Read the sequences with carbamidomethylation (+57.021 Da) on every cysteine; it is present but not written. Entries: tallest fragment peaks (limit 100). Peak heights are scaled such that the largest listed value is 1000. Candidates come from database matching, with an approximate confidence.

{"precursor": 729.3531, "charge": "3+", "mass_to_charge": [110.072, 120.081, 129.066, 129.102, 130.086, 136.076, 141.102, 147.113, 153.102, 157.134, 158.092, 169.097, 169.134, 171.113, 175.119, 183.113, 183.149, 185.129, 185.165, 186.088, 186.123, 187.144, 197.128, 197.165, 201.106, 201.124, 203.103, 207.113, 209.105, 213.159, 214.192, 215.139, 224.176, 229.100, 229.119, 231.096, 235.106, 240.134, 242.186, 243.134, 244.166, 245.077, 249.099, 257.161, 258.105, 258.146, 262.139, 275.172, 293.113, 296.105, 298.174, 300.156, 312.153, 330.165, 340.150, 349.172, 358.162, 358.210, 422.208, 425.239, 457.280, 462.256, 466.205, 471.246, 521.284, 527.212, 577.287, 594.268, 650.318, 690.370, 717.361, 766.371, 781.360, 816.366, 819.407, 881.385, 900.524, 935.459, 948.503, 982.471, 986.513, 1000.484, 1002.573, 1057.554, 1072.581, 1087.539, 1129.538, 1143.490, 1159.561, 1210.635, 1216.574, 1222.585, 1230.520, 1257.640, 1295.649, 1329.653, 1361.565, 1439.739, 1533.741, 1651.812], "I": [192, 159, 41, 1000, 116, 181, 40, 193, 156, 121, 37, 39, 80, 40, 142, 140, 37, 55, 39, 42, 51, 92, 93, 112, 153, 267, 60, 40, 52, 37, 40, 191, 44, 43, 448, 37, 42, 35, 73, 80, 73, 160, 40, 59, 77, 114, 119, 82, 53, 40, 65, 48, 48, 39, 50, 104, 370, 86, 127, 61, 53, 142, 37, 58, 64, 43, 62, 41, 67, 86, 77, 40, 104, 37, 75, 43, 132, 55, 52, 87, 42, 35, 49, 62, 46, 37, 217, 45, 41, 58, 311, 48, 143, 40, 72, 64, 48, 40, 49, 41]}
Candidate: LDELVEQHAQEIMEVM[Oxidation]QK (secure)
Molecular formula: C92H152N24O33S2; Calculated monoisotopic mass: 2185.0395 Da; Mass error: -0.9 ppm; Share of listed intensity explained: 39%; Bonds covered: 9 of 17; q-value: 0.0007; Measured neutral mass: 2185.037 Da
Ion assignments: y1-H2O 129.102, b2 229.119, b3 358.162, a2 201.124, y1 147.113, immonium H 110.072, y3 422.208, y1-NH3 130.086, y2-NH3 258.146, y6 781.360, y3-CH4SO 358.210, y2 275.172, y6-CH4SO 717.361, y11-CH4SO 1295.649, y5 650.318, y2-H2O 257.161, b4 471.246, y4-CH4SO 457.280, b3-H2O 340.150, y10 1222.585, y14-CH4SO 1651.812, a3 330.165, int. EQHA 466.205

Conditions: Species listed for the study: Spodoptera frugiperda and Trichoplusia ni. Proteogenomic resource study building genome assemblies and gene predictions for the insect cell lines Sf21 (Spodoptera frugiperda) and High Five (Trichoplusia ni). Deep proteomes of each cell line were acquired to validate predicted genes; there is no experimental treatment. Recorded for this sample: strain: Sf21; material: cells; extract: tryptic peptides, high pH reversed-phase prefractionated; method: MaxQuant Andromeda peak list, HCD FTMS. Proteolysis: trypsin. These are deconvoluted peaks, so an ion of higher charge, the precursor included, can appear at its 1+ m/z.